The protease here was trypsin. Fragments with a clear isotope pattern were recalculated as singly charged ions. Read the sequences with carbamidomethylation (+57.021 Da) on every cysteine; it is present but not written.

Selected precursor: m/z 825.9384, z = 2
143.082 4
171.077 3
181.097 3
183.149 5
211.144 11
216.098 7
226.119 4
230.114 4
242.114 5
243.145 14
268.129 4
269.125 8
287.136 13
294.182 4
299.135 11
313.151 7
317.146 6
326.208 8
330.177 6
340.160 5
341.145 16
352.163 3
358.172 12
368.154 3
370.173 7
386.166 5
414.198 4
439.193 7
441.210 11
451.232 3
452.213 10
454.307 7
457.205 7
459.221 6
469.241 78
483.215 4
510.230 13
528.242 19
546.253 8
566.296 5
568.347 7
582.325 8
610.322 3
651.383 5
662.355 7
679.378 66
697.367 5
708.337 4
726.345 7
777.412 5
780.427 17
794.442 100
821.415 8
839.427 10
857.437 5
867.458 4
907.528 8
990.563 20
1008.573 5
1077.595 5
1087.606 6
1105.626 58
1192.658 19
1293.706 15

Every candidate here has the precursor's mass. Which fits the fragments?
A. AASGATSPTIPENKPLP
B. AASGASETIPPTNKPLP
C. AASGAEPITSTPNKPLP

(A)
In terms of matched b and y ions, the counts are 16 for A, 8 for B and 8 for C.

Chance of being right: 99%
Labelled peaks:
* 143.08 = b2+
* 211.14 = y2-H2O+
* 216.10 = internal-ASG
* 230.11 = b3+
* 243.15 = internal-NK
* 269.13 = b4-H2O+
* 287.14 = b4+
* 317.15 = internal-SGAT
* 326.21 = y3+
* 330.18 = a5+
* 340.16 = b5-H2O+
* 341.15 = internal-PEN
* 358.17 = b5+
* 441.21 = b6-H2O+
* 454.31 = y4+
* 459.22 = b6+
* 469.24 = internal-PENK
* 528.24 = b7-H2O+
* 546.25 = b7+
* 566.30 = internal-PENKP
* 568.35 = y5+
* 679.38 = y6-H2O+
* 726.35 = b9-H2O+
* 777.41 = y7-NH3+
* 794.44 = y7+
* 839.43 = b10-H2O+
* 857.44 = b10+
* 907.53 = y8+
* 990.56 = y9-H2O+
* 1008.57 = y9+
* 1105.63 = y10+
* 1192.66 = y11+
* 1293.71 = y12+